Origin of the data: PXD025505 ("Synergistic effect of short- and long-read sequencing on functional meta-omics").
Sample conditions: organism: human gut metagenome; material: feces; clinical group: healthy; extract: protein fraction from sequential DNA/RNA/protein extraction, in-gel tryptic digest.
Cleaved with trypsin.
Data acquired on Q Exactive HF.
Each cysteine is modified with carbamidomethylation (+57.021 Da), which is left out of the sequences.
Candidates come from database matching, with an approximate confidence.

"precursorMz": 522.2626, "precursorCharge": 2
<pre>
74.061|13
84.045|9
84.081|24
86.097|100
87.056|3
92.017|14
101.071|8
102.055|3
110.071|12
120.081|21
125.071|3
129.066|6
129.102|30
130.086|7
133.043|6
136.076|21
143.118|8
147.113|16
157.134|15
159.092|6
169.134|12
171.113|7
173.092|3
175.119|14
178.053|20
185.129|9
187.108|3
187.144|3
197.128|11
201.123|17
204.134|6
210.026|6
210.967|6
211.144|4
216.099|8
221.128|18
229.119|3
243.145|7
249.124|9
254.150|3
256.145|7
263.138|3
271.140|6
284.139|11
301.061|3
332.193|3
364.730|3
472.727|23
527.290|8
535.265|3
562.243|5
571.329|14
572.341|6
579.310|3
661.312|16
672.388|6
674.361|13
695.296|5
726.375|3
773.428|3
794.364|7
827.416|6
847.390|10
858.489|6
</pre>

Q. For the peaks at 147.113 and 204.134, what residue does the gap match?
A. A difference of 57.021 is observed; it matches glycine (G), residue mass 57.021.

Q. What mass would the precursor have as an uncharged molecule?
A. Multiplying (m/z − 1.00728) by 2 gives a neutral mass of 1042.511 Da.

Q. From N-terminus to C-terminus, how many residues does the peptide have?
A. 9 amino acid residues.

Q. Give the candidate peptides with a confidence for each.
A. VPWVDDQGK (0.99)

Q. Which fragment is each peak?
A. 84.045 is immonium Q-17, 84.081 is immonium K-17, 101.071 is immonium Q, 129.102 is y1-18, 130.086 is y1-17, 147.113 is y1, 159.092 is immonium W, 169.134 is a2, 187.108 is y2-17, 197.128 is b2, 204.134 is y2, 332.193 is y3, 472.727 is y8^2, 562.243 is y5, 661.312 is y6, 847.390 is y7

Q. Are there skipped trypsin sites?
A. The peptide contains none.

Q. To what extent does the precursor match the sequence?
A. The m/z calculates to 522.2615, so the error is +2.2 ppm.

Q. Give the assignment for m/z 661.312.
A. m/z 661.312 is due to y6, that is, the last 6 residues (VDDQGK), charge 1+.

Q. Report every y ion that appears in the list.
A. y1, y2, y3, y5, y6, y7 and y8.